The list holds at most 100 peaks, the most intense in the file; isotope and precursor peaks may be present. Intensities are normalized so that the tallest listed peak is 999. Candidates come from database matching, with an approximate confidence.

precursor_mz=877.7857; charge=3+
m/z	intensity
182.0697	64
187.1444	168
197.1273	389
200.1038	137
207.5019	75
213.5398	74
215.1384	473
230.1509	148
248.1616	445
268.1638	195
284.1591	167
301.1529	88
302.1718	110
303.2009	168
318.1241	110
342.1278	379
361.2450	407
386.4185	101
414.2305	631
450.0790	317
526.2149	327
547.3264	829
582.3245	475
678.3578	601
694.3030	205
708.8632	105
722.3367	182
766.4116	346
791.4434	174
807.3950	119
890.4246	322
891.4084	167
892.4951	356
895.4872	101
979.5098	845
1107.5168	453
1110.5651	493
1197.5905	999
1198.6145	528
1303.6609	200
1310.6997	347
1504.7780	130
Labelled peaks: 248.1616 y2, 361.2450 y3, 547.3264 y4, 678.3578 y5, 791.4434 y6, 892.4951 y7, 979.5098 y8, 1110.5651 y9, 1197.5905 y10, 1310.6997 y11, 215.1384 b2, 414.2305 b4, 582.3245 b6, 766.4116 b8, 1107.5168 b11, 230.1509 y2-H2O, 197.1273 b2-H2O, 268.1638 b3-H2O, 1303.6609 b13-H2O, 1504.7780 b15-NH3, 187.1444 a2, 200.1038 int. AQ, 284.1591 int. TLS-H2O, 302.1718 int. TLS, 318.1241 int. MW, 342.1278 int. PED, 526.2149 int. PSPED
Suggested sequence: LTAQPAPSPEDLTLSMSTIMWLTK - confident
Modified residues: none
Formula: C117H191N27O37S2
Mass error: +0.6 ppm
Share of listed intensity explained: 80%
Backbone bonds with an ion: 15 of 23
Protein match: Murinoglobulin-1 (Mug1, P28665)
Residues: 1219-1242
Observed mass: 2630.335 Da
Order taken from the database: L1-T2, A3-Q4, P5-A6, P7-S8, P9-D11, L12-T13, T23-K24

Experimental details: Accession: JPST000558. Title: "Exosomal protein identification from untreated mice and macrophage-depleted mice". organism=Mus musculus. Recorded for this sample: material: plasma-derived exosomes; treatment: untreated. The proteins had been digested by trypsin. For these measurements the instrument was Q Exactive.